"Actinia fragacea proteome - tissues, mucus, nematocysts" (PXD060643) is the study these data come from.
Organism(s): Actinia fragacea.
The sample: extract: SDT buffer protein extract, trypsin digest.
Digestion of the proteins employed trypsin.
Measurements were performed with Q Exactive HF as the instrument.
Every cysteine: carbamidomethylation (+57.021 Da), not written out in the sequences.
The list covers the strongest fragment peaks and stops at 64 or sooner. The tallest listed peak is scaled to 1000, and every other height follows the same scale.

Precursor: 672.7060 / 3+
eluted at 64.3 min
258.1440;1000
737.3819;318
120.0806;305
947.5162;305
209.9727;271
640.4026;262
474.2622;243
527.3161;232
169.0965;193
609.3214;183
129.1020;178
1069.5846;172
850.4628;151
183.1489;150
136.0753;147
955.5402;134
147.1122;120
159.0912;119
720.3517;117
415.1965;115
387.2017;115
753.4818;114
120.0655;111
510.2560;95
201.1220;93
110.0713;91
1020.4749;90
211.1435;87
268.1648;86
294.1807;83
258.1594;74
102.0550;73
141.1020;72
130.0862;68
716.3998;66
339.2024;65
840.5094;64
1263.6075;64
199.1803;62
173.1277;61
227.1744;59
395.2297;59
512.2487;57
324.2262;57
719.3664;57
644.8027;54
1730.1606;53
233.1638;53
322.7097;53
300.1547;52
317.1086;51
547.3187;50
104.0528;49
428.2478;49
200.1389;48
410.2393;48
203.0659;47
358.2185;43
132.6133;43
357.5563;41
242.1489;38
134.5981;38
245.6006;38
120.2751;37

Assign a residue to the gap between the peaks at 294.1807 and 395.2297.
The spacing of 101.0490 matches threonine (T), whose residue mass is 101.0477.

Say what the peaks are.
737.3819 is y6, 120.0806 is imm(F), 947.5162 is y8, 640.4026 is b6, 474.2622 is y8++, 527.3161 is b5, 609.3214 is y5, 129.1020 is y1-H2O, 1069.5846 is b10, 850.4628 is y7, 183.1489 is PL-CO internal, 955.5402 is b9, 147.1122 is y1, 720.3517 is y6-NH3, 753.4818 is b7, 510.2560 is y4, 201.1220 is LS internal, 211.1435 is PL internal, 294.1807 is y2, 130.0862 is y1-NH3, 339.2024 is PLQ internal, 840.5094 is b8, 1263.6075 is y11, 199.1803 is IL-CO internal, 173.1277 is LS-CO internal, 227.1744 is IL internal, 395.2297 is y3, 719.3664 is y6-H2O, 300.1547 is ADL internal, 317.1086 is SDN internal, 428.2478 is b4, 200.1389 is b2, 410.2393 is b4-H2O, 203.0659 is SD internal, 242.1489 is LQ internal

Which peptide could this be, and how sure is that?
KADLVILSDNPLQVDTFK
Est. probability: 99%
Runners-up: none in contention

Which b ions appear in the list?
b2, b4, b5, b6, b7, b8, b9 and b10.